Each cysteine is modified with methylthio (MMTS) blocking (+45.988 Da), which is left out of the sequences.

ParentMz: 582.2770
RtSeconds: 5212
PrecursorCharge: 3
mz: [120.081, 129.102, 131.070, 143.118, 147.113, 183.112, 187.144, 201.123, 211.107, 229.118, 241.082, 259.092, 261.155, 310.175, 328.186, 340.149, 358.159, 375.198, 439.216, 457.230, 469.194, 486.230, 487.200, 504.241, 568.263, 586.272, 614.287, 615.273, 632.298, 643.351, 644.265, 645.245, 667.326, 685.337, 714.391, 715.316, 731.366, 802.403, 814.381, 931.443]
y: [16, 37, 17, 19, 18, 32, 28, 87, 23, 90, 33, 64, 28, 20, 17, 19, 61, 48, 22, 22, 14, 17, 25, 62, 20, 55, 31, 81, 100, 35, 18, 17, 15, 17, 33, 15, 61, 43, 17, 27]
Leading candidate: EVVEEVEEAVQENGGK [0.99]
Modifications: none
Formula: C72H117N19O31
Theoretical neutral mass: 1743.8163 Da
Error: -4.1 ppm
Protein's organism: Marchantia polymorpha
Measured neutral mass: 1743.809 Da
Cleavage: one end was not made by the enzyme
Marked peaks:
y1-H2O: 129.10
y1: 147.11
a2: 201.12
b2-H2O: 211.11
b2: 229.12
int. EE-H2O: 241.08
int. EE: 259.09
y3: 261.16
b3-H2O: 310.18
b3: 328.19
int. VEE-H2O: 340.15
int. VEE: 358.16
y4: 375.20
b4-H2O: 439.22
b4: 457.23
y5-H2O: 486.23
int. EEVE: 487.20
y5: 504.24
b5-H2O: 568.26
b5: 586.27
y6-H2O: 614.29
y6-NH3: 615.27
y6: 632.30
b6-H2O: 667.33
b6: 685.34
y7: 731.37
y8: 802.40
b7: 814.38
y9: 931.44

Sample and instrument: This one is from Marchantia polymorpha. The enzyme used for digestion was trypsin. Peptides were fragmented with HCD and the spectra were recorded on Orbitrap Exploris 480.